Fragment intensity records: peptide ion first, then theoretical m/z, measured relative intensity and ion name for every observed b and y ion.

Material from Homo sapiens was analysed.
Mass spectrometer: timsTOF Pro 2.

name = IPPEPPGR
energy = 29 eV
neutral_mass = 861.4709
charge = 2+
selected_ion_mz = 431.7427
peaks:
1. 329.193=47 "y3+"
2. 426.246=62 "y4+"
3. 437.239=26 "b4+"
4. 555.289=51 "y5+"
5. 652.341=100 "y6+"
6. 688.366=59 "b7+"

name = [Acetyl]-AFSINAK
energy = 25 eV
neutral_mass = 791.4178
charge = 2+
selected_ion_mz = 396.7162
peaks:
1. 261.123=6 "b2+"
2. 332.193=50 "y3+"
3. 348.155=6 "b3+"
4. 445.277=45 "y4+"
5. 532.309=100 "y5+"

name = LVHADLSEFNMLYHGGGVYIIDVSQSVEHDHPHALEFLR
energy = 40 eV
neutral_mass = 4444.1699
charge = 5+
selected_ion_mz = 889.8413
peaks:
1. 350.219=48 "b3+"
2. 421.256=31 "b4+"
3. 435.271=21 "y3+"
4. 443.251=13 "y7++"
5. 491.777=84 "y8++"
6. 536.283=27 "b5+"
7. 560.307=16 "y9++"
8. 563.780=25 "b10++"
9. 564.314=20 "y4+"
10. 617.820=25 "y10++"
11. 629.300=20 "b11++"
12. 649.367=15 "b6+"
13. 677.398=10 "y5+"
14. 685.842=25 "b12++"
15. 686.349=20 "y11++"
16. 736.399=12 "b7+"
17. 748.435=21 "y6+"
18. 750.871=23 "y12++"
19. 800.405=4 "y13++"
20. 835.903=15 "b14++"
21. 843.921=46 "y14++"
22. 864.414=23 "b15++"
23. 865.441=29 "b8+"
24. 885.494=9 "y7+"
25. 892.925=18 "b16++"
26. 907.950=56 "y15++"
27. 921.436=23 "b17++"
28. 951.466=100 "y16++"
29. 970.970=28 "b18++"
30. 982.547=9 "y8+"
31. 1001.000=18 "y17++"
32. 1012.510=5 "b9+"
33. 1052.501=22 "b19++"
34. 1058.514=26 "y18++"
35. 1109.043=33 "b20++"
36. 1115.056=23 "y19++"
37. 1119.606=18 "y9+"
38. 1126.553=17 "b10+"
39. 1165.586=17 "b21++"
40. 1171.598=9 "y20++"
41. 1223.099=9 "b22++"
42. 1370.677=9 "b12+"

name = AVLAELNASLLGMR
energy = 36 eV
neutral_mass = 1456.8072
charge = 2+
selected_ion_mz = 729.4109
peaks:
1. 284.197=23 "b3+"
2. 306.159=12 "y2+"
3. 355.234=27 "b4+"
4. 363.181=25 "y3+"
5. 476.265=33 "y4+"
6. 484.277=100 "b5+"
7. 589.349=19 "y5+"
8. 597.361=38 "b6+"
9. 676.381=26 "y6+"
10. 711.404=26 "b7+"
11. 747.418=12 "y7+"
12. 782.441=6 "b8+"
13. 861.461=61 "y8+"
14. 974.545=23 "y9+"
15. 1103.588=25 "y10+"
16. 1174.625=5 "y11+"
17. 1287.709=25 "y12+"

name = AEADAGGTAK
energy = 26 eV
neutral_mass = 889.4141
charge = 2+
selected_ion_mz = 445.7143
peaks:
1. 272.124=55 "b3+"
2. 319.198=22 "y3+"
3. 376.219=100 "y4+"
4. 619.305=51 "y7+"
5. 690.342=22 "y8+"
6. 819.384=67 "y9+"

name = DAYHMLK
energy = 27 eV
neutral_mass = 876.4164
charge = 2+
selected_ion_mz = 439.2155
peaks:
1. 260.197=51 "y2+"
2. 350.135=37 "b3+"
3. 391.237=28 "y3+"
4. 487.194=92 "b4+"
5. 528.296=100 "y4+"
6. 618.234=62 "b5+"
7. 691.360=57 "y5+"
8. 731.318=38 "b6+"
9. 762.397=13 "y6+"

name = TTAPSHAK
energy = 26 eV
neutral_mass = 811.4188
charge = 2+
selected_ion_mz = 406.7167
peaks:
1. 218.150=33 "y2+"
2. 355.209=34 "y3+"
3. 442.241=30 "y4+"
4. 539.294=53 "y5+"
5. 595.283=17 "b6+"
6. 610.331=100 "y6+"
7. 666.321=41 "b7+"
8. 711.378=30 "y7+"

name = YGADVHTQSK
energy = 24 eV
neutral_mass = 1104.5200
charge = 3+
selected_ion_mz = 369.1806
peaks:
1. 300.659=71 "y5++"
2. 350.193=78 "y6++"
3. 362.203=57 "y3+"
4. 407.156=14 "b4+"
5. 407.706=100 "y7++"
6. 463.251=42 "y4+"
7. 471.736=62 "y9++"
8. 480.215=47 "b9++"
9. 600.310=34 "y5+"
10. 699.378=55 "y6+"
11. 814.405=50 "y7+"